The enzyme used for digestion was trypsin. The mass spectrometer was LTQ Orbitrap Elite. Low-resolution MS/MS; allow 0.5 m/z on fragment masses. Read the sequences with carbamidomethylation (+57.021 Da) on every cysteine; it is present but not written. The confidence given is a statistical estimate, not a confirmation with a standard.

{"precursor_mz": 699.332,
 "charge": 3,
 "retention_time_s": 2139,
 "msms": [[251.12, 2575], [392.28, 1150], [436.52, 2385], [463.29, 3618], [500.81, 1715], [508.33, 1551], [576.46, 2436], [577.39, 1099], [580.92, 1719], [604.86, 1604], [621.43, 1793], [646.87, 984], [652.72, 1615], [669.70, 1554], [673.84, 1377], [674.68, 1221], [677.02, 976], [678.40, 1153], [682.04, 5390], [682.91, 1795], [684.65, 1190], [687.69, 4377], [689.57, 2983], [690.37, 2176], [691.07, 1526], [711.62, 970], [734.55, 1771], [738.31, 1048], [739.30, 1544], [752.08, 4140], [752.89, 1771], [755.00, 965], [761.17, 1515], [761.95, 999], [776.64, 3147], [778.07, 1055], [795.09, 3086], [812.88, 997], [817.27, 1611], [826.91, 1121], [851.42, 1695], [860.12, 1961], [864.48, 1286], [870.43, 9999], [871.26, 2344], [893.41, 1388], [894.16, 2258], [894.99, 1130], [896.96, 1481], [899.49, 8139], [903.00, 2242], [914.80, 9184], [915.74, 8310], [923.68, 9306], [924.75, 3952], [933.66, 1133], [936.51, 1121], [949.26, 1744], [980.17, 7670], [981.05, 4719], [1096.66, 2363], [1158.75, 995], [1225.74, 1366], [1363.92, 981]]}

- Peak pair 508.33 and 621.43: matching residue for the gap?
  Difference 113.10, in line with leucine or isoleucine (L/I) (residue mass 113.08).

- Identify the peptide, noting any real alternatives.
  HLQEIIHECCSLLACGR (prob. 0.99)

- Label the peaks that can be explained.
  m/z 392.28: y3
m/z 463.29: y4
m/z 576.46: y5
m/z 689.57: y6
m/z 776.64: y7
m/z 936.51: y8
m/z 1096.66: y9
m/z 1225.74: y10
m/z 682.04: y11 2+
m/z 795.09: y13 2+
m/z 923.68: y15 2+
m/z 980.17: y16 2+
m/z 251.12: b2
m/z 508.33: b4
m/z 621.43: b5
m/z 734.55: b6
m/z 436.52: b7 2+
m/z 500.81: b8 2+
m/z 580.92: b9 2+
m/z 761.17: b12 2+
m/z 752.08: b12-H2O 2+
m/z 577.39: y5 M+1

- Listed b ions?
  b2, b4, b5, b6, b7, b8, b9 and b12.

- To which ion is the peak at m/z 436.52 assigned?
  Ion b7 2+ is the peak at m/z 436.52: the first 7 residues (HLQEIIH), charge 2+.

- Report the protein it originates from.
  Spliced leader RNA PSE-promoter transcription factor, putative (Tb07.27M11.650, Q57WR3), residues 212 to 228.

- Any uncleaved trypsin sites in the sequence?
  Count: 0.